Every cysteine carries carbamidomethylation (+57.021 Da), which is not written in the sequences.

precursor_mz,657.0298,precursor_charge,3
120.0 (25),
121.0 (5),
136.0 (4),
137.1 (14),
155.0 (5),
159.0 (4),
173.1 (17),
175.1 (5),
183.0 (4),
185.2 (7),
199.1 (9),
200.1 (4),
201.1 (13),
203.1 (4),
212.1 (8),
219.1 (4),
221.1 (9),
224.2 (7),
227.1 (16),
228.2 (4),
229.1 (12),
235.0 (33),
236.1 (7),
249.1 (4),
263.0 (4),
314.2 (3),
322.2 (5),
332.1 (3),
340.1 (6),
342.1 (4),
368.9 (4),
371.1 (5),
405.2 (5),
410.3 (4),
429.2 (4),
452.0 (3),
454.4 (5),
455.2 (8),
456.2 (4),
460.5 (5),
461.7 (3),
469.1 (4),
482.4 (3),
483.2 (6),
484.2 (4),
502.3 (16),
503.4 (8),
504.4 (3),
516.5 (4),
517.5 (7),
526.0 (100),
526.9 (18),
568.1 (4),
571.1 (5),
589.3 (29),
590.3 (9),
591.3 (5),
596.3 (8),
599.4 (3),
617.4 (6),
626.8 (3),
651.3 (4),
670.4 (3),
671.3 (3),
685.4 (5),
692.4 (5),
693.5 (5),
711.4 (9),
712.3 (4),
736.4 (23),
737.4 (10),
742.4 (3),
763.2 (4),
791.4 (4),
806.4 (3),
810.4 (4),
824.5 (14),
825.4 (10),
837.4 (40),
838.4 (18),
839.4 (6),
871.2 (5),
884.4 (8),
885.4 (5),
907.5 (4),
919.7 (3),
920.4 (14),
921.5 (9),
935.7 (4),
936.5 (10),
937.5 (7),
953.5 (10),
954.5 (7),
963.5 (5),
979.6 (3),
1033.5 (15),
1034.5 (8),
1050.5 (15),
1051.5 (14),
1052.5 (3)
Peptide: LDISK[+8.0142]PEEIVTFSGFLR[+10.0083] (prob. 99%)
Precursor error: -0.6 ppm
Bond coverage: 10 of 16
From protein: NADPH-dependent 1-acyldihydroxyacetone phosphate reductase (AYR1, P40471)
Residues: 63-79
Residues the ladder does not order: L1-D2, I3-S4, K5-E7, G14-L16
Fragment annotation: 185.2 = y1+, 502.3 = y4+, 589.3 = y5+, 736.4 = y6+, 837.4 = y7+, 936.5 = y8+, 229.1 = b2+, 429.2 = b4+, 791.4 = b7+, 920.4 = b8+, 1033.5 = b9+, 201.1 = a2+, 314.2 = a3+, 120.0 = imm F, 590.3 = y5+ iso1, 737.4 = y6+ iso1, 838.4 = y7+ iso1, 921.5 = b8+ iso1, 937.5 = y8+ iso1, 1034.5 = b9+ iso1

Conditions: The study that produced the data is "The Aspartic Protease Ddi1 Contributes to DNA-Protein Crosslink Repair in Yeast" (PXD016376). The analysed material came from Saccharomyces cerevisiae. The sample: material: chromatin fraction. The proteins had been digested by trypsin. Note that the data were acquired on Orbitrap Fusion with HCD fragmentation. MS2 resolution: low (0.5 m/z tolerance).